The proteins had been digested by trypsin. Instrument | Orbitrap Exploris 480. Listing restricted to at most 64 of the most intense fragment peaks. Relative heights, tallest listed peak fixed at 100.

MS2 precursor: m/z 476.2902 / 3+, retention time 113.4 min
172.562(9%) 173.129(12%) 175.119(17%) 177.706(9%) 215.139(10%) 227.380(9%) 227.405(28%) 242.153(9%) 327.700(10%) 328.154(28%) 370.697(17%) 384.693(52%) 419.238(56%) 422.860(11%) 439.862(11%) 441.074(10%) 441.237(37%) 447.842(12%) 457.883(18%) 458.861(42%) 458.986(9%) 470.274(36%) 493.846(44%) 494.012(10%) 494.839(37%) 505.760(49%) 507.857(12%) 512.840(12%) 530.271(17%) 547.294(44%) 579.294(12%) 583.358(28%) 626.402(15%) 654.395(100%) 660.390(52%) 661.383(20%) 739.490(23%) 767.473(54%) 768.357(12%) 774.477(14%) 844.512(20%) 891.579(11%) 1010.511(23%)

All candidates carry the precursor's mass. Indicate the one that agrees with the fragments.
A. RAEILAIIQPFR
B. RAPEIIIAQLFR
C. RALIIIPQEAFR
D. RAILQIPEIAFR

Choice A (RAEILAIIQPFR).

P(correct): 99%
Peak identities:
ion	m/z
y1 +R	175.119
y3 +PF	419.238
y4 +Q	547.294
y5 +I	660.390
y7 +AI	844.512
b4	470.274
b5 +L	583.358
b6 +A	654.395
b6 2+	327.700
b7 +I	767.473
y4-NH3	530.271
a6	626.402